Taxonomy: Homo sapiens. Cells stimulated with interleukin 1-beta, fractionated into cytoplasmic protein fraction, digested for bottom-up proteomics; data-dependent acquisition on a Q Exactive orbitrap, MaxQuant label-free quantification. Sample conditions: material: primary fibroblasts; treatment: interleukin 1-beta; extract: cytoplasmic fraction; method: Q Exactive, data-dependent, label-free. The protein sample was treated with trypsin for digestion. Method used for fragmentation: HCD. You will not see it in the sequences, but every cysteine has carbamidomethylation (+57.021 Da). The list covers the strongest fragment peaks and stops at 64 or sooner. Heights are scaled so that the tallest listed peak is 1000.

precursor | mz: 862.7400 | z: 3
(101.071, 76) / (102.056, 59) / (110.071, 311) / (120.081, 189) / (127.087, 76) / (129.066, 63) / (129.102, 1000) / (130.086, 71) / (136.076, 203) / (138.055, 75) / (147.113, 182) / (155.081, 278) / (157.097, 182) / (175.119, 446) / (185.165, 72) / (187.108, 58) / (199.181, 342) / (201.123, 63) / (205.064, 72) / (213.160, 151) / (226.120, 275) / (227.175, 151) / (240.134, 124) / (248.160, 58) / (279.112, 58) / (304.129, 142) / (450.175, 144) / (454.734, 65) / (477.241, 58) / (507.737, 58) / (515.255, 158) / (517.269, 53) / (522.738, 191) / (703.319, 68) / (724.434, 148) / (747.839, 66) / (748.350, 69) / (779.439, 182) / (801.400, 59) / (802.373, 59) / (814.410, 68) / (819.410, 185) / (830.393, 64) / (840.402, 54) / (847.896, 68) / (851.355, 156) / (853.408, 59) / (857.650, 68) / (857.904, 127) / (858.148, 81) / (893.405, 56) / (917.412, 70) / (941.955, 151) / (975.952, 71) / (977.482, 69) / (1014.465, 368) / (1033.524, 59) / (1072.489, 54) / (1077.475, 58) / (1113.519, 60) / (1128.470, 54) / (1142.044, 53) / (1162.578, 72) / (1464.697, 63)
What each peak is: 175.119 [y1], 450.175 [y3], 819.410 [y6], 517.269 [y8++], 1162.578 [y9], 941.955 [y16++], 977.482 [y17++], 1113.519 [y20++], 1142.044 [y21++], 157.097 [b2], 304.129 [b3], 801.400 [y6-H2O], 802.373 [y6-NH3], 240.134 [b3-CH4SO], 129.102 [a2], 226.120 [internal AGP], 101.071 [Imm-Q], 102.056 [Imm-E], 110.071 [Imm-H]
Best match: GVM[+15.9949]GGQSAGPQHTEAETIQKLCDR
Match probability: 90%
Modifications: oxidation on M3
Molecular formula: C104H172N34O39S2
Error: +0.7 ppm
Share of listed intensity explained: 42%
Protein: General vesicular transport factor p115 (USO1, O60763)
Location: 6-29
Taxon: Homo sapiens